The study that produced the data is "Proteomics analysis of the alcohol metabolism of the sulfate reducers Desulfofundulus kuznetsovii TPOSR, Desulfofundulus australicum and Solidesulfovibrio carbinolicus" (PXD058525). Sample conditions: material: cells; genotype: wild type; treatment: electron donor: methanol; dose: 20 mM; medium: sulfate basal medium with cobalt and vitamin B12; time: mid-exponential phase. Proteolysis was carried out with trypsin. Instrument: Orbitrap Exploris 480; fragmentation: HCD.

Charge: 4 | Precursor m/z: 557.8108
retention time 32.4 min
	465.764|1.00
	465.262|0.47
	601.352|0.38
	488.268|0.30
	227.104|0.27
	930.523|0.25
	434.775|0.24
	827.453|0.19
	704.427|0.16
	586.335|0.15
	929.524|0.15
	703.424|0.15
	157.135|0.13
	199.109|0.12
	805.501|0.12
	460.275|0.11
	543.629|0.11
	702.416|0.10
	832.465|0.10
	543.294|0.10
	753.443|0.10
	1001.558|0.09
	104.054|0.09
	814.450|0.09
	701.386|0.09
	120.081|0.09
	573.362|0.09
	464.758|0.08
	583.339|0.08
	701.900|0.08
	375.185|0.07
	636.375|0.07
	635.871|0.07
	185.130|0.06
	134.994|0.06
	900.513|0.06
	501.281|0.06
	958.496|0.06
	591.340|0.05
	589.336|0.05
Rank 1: RSMILPEMVGLTFAVHNGKK 99%
Calculated mass: 2227.1969 Da; Matched intensity: 40%; Bonds covered: 10 of 19; Protein match: Small ribosomal subunit protein uS19 (rpsS, A0A4P6I3I0); Observed mass: 2227.214 Da
Peak identities: Imm-M at 104.05 | Imm-F at 120.08 | b3 at 375.19 | a4 at 460.28 | b4 at 488.27 | y9²⁺ at 501.28 | y15³⁺ at 543.29 | y15³⁺ M+1 at 543.63 | a5 at 573.36 | y5 at 583.34 | y11²⁺ at 586.34 | b5 at 601.35 | y12²⁺ at 635.87 | y12²⁺ M+1 at 636.38 | y13²⁺ at 701.39 | y7 at 753.44 | y15²⁺ at 814.45 | b7 at 827.45 | y8 at 900.51 | b8 at 958.50 | y9 at 1001.56